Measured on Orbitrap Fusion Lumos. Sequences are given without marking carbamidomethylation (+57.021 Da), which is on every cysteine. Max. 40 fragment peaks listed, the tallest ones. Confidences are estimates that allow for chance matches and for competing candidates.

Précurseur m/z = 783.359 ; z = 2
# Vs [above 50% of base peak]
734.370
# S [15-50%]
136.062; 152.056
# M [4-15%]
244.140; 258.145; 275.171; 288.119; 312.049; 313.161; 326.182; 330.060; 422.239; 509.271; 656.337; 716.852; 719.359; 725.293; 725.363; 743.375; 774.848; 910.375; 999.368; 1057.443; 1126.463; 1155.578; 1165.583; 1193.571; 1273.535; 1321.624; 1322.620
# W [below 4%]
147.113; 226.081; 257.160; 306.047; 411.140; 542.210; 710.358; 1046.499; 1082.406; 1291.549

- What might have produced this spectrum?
  RSS[Phospho]SINANFSFQK
Confidence in the match: 0.85
Next best: RS[Phospho]SSINANFSFQK, 0.10
Localization is not certain.

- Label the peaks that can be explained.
  147.113: y1 | 275.171: y2 | 422.239: y3 | 509.271: y4 | 656.337: y5 | 1155.578: y10 | 244.140: b2 | 411.140: b3 | 725.293: b6 | 910.375: b8 | 1057.443: b9 | 1291.549: b11 | 257.160: y2-H2O | 258.145: y2-NH3 | 313.161: b3-H3PO4 | 1046.499: b10-H3PO4 | 1126.463: b10-H2O | 1193.571: b11-H3PO4 | 1273.535: b11-H2O | 1321.624: b12-H3PO4 | 734.370: p-H3PO4 2+ | 774.848: p-NH3 2+ | 1322.620: b12-H3PO4 isotope

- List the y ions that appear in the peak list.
  y1, y2, y3, y4, y5 and y10.

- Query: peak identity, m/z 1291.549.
  The signal at m/z 1291.549 is annotated b11: the first 11 residues (RSSSINANFSF), charge 1+.

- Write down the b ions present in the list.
  b2, b3, b6, b8, b9 and b11.